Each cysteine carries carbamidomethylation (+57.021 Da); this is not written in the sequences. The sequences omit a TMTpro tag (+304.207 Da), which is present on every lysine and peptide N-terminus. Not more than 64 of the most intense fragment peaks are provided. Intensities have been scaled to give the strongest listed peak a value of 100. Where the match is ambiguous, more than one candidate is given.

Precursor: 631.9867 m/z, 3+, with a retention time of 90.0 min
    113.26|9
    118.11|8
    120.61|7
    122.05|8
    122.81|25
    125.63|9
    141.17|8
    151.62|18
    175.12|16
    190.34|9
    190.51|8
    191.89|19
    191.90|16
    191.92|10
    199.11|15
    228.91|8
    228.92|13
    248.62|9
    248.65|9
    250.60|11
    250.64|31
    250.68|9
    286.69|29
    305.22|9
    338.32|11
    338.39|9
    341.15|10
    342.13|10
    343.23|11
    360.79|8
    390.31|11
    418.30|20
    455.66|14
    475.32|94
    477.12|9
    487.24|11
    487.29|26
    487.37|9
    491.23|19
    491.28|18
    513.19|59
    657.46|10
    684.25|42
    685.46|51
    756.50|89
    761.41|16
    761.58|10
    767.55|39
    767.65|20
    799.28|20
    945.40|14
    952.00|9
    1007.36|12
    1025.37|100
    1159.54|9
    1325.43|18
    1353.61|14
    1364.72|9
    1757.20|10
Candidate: LGPLALPEDHY[+79.9663]ER (0.99)
Chemical formula: C76[13C]7H130N19[15N]2O27P; Calculated mass: 1892.9358 Da; Cleavages seen: 8 of 12; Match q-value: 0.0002; Source protein: Protocadherin 1 (Pcdh1, F7BJK1); Location: 918-930; Residues whose order the peaks leave open: P3-L4, P7-E8, H10-E12
Annotation: y(1) at 175.12; tag ion at 305.22; internal PED at 342.13; a(1) at 390.31; b(1) at 418.30; y(6)-H2O^2+ at 455.66; b(2) at 475.32; y(7)^2+ at 513.19; a(4) at 657.46; y(4) at 684.25; b(4) at 685.46; b(5) at 756.50; y(5) at 799.28; y(7)-H2O at 1007.36; y(7) at 1025.37

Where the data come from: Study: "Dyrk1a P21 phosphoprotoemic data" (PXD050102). organism=Mus musculus. The protease here was trypsin. These are HCD spectra acquired on Orbitrap Fusion.